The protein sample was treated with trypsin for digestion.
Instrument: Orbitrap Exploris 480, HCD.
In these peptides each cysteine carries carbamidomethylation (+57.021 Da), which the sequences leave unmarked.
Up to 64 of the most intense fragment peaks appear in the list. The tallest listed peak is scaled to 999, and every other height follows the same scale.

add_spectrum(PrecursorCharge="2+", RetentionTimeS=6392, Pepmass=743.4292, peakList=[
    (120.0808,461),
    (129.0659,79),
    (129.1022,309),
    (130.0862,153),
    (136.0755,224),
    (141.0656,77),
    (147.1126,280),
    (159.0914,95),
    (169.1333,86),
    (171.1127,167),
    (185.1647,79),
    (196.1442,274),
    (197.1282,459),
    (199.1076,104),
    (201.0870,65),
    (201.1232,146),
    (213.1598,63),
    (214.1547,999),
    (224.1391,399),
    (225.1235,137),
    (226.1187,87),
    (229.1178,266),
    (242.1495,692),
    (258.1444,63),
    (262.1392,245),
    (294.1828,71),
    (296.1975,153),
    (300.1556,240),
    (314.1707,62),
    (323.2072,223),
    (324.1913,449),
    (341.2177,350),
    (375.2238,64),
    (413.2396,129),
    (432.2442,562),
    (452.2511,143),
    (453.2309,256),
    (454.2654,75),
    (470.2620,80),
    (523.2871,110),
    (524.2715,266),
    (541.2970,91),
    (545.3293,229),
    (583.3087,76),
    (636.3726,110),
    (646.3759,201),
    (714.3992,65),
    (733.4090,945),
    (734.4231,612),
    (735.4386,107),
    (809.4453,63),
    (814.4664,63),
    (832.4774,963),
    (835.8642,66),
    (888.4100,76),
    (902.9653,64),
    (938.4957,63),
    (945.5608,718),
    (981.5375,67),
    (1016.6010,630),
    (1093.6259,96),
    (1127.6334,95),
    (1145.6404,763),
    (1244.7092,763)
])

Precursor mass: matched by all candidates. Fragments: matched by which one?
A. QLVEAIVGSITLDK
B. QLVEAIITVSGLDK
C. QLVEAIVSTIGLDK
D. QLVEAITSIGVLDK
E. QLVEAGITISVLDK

C
Number of matched b and y ions: 13 for A, 13 for B, 16 for C, 12 for D and 11 for E.

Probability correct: 0.99
Assigned peaks: 129.1022 -> y1-H2O+, 130.0862 -> y1-NH3+, 147.1126 -> y1+, 171.1127 -> internal-IG, 185.1647 -> internal-LV-CO, 201.0870 -> internal-EA, 201.1232 -> internal-VE-CO, 213.1598 -> internal-LV, 214.1547 -> a2+, 224.1391 -> b2-H2O+, 225.1235 -> b2-NH3+, 229.1178 -> internal-VE, 242.1495 -> b2+, 262.1392 -> y2+, 300.1556 -> internal-VEA, 314.1707 -> internal-EAI, 323.2072 -> b3-H2O+, 324.1913 -> b3-NH3+, 341.2177 -> b3+, 375.2238 -> y3+, 413.2396 -> internal-LVEA, 432.2442 -> y4+, 452.2511 -> b4-H2O+, 453.2309 -> b4-NH3+, 470.2620 -> b4+, 523.2871 -> b5-H2O+, 524.2715 -> b5-NH3+, 541.2970 -> b5+, 545.3293 -> y5+, 636.3726 -> b6-H2O+, 646.3759 -> y6+, 733.4090 -> y7+, 734.4231 -> prec-H2O++, 735.4386 -> b7-H2O+, 814.4664 -> y8-H2O+, 832.4774 -> y8+, 945.5608 -> y9+, 1016.6010 -> y10+, 1093.6259 -> b11-H2O+, 1127.6334 -> y11-H2O+, 1145.6404 -> y11+, 1244.7092 -> y12+